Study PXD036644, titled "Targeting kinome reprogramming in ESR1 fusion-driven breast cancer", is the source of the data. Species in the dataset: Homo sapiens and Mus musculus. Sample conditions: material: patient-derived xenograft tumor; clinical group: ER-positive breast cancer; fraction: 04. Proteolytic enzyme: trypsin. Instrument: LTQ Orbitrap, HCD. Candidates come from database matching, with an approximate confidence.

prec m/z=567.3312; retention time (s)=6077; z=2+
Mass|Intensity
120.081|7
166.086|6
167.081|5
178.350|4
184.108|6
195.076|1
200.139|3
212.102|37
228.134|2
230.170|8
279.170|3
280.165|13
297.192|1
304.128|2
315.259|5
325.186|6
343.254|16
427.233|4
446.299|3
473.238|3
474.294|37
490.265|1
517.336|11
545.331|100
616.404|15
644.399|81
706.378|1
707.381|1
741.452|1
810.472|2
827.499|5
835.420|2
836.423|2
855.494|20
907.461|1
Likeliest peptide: [TMT6plex]-LMAVPNLF [secure, 99%]
Modifications: a TMT 6/10/11-plex tag on the N-terminus; Formula: C51[13C]4H89N10[15N]O12S; Calculated monoisotopic mass: 1132.6517 Da; Precursor mass error: -3.4 ppm; Intensity explained: 91%; Source protein: Pyridoxal phosphate homeostasis protein (PLPBP, O94903); Residues: 105-112; Peptide ends: one end was not made by the enzyme
Annotated peaks:
imm(F) 120.081
y1 166.086
internal PN-CO 184.108
internal NL-CO 200.139
internal PN 212.102
internal NL 228.134
intact tag 230.170
y2 279.170
a1 315.259
internal PNL 325.186
b1 343.254
a2 446.299
y4-NH3 473.238
b2 474.294
y4 490.265
a3 517.336
b3 545.331
a4 616.404
b4 644.399
b5 741.452
a6 827.499
b6 855.494